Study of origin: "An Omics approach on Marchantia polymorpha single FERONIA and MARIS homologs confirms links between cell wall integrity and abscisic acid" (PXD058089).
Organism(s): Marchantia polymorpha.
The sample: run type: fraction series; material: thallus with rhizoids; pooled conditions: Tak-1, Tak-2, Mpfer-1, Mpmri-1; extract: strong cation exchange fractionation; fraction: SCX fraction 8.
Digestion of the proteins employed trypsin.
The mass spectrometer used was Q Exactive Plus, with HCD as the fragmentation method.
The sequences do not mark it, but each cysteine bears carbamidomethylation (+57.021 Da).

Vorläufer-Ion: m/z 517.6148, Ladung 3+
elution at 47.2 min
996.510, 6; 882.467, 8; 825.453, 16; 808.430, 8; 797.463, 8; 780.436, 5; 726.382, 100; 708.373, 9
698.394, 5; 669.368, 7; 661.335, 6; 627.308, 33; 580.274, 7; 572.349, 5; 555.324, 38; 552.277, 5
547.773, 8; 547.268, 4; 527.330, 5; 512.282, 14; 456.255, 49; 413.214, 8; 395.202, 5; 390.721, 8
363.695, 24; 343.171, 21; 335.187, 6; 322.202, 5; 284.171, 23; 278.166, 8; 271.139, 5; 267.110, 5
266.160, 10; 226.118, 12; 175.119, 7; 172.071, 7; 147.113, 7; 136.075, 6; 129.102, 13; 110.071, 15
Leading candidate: RADIVNGVVDVEHK
Certainty: 0.99
Mods: none; Elemental formula: C66H111N21O22; Bond coverage: 11 of 13; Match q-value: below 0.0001; Order not shown by the fragments: R1-D3
Fragment assignments:
| m/z | ion |
|---|---|
| 110.07 | H immonium |
| 129.10 | y1-H2O |
| 147.11 | y1 |
| 172.07 | NG internal |
| 266.16 | y2-H2O |
| 267.11 | EH internal |
| 271.14 | VNG internal |
| 278.17 | b5²⁺ |
| 284.17 | y2 |
| 335.19 | b6²⁺ |
| 343.17 | b3 |
| 363.70 | b7²⁺ |
| 395.20 | y3-H2O |
| 413.21 | y3 |
| 456.26 | b4 |
| 512.28 | y4 |
| 527.33 | a5 |
| 555.32 | b5 |
| 627.31 | y5 |
| 669.37 | b6 |
| 698.39 | a7 |
| 708.37 | b7-H2O |
| 726.38 | b7 |
| 797.46 | a8 |
| 808.43 | b8-NH3 |
| 825.45 | b8 |
| 882.47 | y8 |
| 996.51 | y9 |